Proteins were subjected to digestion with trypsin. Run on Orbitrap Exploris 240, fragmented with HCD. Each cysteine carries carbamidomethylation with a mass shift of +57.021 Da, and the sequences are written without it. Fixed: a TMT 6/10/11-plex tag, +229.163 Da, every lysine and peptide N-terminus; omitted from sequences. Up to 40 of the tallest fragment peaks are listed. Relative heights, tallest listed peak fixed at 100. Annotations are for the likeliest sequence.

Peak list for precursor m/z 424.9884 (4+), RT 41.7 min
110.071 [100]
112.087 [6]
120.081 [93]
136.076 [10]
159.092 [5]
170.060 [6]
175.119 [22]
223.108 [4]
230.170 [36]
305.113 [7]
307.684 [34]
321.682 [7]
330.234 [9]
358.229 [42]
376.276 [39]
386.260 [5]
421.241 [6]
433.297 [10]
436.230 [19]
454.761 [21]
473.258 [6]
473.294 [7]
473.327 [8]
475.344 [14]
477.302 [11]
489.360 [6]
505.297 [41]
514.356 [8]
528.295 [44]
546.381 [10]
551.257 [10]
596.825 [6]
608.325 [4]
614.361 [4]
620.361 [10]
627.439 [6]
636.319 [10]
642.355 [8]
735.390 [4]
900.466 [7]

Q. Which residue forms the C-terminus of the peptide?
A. That is arginine (R).

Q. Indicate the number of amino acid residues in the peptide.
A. Number of residues: 9.

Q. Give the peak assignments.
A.
- 175.119: y1 +R
- 436.230: y3 +FN
- 551.257: y4 +D
- 454.761: y5^2 +K
- 528.295: y6^2 +F
- 596.825: y7^2 +H
- 358.229: b1 +Q
- 505.297: b2 +F
- 642.355: b3 +H
- 321.682: b3^2
- 421.241: b6^3 +FKD
- 330.234: a1
- 477.302: a2
- 614.361: a3
- 473.294: int. KD
- 620.361: int. FKD
- 110.071: H immonium
- 112.087: R-NH3 immonium
- 120.081: F immonium
- 230.170: cleaved tag

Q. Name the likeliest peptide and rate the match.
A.
1. QFHFKDFNR: 0.99

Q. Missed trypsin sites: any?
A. 1, on the C-terminal side of K5.